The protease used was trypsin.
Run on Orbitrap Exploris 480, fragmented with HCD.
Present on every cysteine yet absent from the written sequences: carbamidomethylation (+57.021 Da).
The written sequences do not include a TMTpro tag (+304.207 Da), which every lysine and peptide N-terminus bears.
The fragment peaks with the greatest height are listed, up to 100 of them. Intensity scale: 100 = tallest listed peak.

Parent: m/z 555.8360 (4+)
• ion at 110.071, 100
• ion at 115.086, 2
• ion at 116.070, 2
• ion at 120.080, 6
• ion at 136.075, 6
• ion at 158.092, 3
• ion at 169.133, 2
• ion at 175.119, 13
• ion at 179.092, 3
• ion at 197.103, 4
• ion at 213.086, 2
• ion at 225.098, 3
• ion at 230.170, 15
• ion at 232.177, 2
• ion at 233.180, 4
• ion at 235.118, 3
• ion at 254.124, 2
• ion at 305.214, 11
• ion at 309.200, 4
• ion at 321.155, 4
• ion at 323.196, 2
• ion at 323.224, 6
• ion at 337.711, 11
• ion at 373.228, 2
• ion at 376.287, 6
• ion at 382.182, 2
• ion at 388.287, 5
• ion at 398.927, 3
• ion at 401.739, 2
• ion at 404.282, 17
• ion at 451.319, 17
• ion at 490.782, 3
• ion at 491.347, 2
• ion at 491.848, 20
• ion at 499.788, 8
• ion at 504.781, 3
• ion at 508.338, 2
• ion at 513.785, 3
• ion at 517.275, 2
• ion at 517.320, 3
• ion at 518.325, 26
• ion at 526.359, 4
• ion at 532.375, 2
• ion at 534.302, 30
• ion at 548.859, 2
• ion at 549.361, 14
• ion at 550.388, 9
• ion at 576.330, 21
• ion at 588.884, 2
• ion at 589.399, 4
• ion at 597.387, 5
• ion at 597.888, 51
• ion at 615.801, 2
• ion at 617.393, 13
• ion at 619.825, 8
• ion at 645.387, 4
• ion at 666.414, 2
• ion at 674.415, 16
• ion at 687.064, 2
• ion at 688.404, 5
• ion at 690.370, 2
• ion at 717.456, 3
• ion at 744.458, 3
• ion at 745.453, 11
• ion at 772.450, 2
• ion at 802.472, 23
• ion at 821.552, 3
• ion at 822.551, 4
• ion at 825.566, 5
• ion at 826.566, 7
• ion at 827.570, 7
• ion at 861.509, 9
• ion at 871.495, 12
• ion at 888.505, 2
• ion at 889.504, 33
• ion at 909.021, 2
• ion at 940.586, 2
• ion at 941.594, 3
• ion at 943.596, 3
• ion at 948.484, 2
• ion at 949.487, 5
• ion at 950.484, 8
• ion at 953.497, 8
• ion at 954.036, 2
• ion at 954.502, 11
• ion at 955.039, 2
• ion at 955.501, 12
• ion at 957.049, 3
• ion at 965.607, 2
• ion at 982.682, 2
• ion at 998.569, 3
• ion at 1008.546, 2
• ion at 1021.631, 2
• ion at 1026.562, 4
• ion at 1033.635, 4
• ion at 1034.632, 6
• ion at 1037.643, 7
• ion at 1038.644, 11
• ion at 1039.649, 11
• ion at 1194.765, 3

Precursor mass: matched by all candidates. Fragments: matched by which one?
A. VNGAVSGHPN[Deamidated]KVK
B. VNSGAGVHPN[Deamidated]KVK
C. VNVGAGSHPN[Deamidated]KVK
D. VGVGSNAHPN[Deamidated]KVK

(C)
b and y ions matched to peaks: 17 for A, 17 for B, 20 for C and 17 for D.

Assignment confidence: firm
Interpreted peaks: 110.07 is H immonium | 197.10 is SH-CO internal | 213.09 is PN[Deamidated] internal | 225.10 is SH internal | 235.12 is HP internal | 305.21 is whole tag | 376.29 is a1 | 398.93 is y5^3 | 401.74 is y10^4 | 404.28 is b1 | 451.32 is y1 | 491.85 is y3^2 | 504.78 is b8-H2O^2 | 513.79 is b8^2 | 518.33 is b2 | 532.38 is y2-H2O | 549.36 is y4^2 | 550.39 is y2 | 589.40 is a3 | 597.89 is y5^2 | 617.39 is b3 | 619.83 is b10^2 | 645.39 is PN[Deamidated]K internal | 666.41 is y6^2 | 674.42 is b4 | 717.46 is a5 | 744.46 is PN[Deamidated]KV internal | 745.45 is b5 | 802.47 is b6 | 861.51 is a7 | 871.50 is b7-H2O | 889.50 is b7 | 909.02 is y12^2 | 982.68 is y3 | 998.57 is a8 | 1008.55 is b8-H2O | 1026.56 is b8 | 1194.77 is y5